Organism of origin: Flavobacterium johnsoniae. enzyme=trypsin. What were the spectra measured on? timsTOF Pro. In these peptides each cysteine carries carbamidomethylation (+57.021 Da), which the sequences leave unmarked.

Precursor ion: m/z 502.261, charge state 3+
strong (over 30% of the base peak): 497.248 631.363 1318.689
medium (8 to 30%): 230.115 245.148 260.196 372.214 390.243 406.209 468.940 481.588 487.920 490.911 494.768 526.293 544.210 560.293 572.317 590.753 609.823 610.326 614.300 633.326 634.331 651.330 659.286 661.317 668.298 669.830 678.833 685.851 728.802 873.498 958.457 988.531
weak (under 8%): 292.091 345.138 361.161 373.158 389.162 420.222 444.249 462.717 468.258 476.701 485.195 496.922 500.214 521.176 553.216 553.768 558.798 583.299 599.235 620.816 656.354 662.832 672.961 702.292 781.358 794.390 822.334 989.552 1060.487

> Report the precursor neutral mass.
It is 1503.761 Da, since (m/z − 1.00728) × 3 gives that value.

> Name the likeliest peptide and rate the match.
WTTQDNKEIELK (99%)

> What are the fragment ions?
- 1318.689: y_11
- 631.363: y_5
- 651.330: y_11-NH3 2+
- 873.498: y_7
- 988.531: y_8
- 260.196: y_2
- 372.214: y_3-NH3
- 494.768: y_8 2+
- 345.138: internal-TQD
- 558.798: y_9 2+
- 500.214: b_4-NH3

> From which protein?
Protein SCO1/2 (SAMN05444388_105162, A0A1M5NXQ7), residues 46 to 57.

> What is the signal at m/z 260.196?
That peak, m/z 260.196, is y_2: the last 2 residues (LK), charge 1+.

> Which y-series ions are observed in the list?
y2, y5, y7, y8, y9 and y11.

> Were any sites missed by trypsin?
1 missed, following K7.